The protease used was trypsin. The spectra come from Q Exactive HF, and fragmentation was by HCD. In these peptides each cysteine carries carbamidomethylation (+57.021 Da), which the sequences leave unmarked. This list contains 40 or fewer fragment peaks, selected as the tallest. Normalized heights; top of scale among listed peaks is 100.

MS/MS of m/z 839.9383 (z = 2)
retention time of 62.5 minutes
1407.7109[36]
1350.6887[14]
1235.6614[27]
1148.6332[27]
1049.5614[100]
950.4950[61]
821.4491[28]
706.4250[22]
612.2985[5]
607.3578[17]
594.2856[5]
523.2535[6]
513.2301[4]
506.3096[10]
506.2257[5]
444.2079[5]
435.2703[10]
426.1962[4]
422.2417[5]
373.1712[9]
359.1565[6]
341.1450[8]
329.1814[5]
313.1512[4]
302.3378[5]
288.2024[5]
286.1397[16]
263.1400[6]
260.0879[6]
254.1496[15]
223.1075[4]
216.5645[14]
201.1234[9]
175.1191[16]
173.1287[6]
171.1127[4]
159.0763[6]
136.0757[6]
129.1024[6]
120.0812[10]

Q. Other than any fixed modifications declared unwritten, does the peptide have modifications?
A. No modification to report.

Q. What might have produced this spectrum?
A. ASIGDSVVEDVTAFLR, near certain

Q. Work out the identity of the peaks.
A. 120.0812 is F immonium; 159.0763 is b2; 171.1127 is int IG; 173.1287 is int SI-CO; 175.1191 is y1; 201.1234 is int SI; 254.1496 is b3-H2O; 260.0879 is int GDS; 286.1397 is int IGD; 288.2024 is y2; 329.1814 is b4; 359.1565 is int GDSV; 373.1712 is int SIGD; 426.1962 is b5-H2O; 435.2703 is y3; 444.2079 is b5; 506.3096 is y4; 513.2301 is b6-H2O; 607.3578 is y5; 612.2985 is b7-H2O; 706.4250 is y6; 821.4491 is y7; 950.4950 is y8; 1049.5614 is y9; 1148.6332 is y10; 1235.6614 is y11; 1350.6887 is y12; 1407.7109 is y13

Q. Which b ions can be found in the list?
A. b2, b4 and b5.

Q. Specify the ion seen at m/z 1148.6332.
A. mz=1148.6332; ion=y10; description=the last 10 residues (VVEDVTAFLR), charge 1+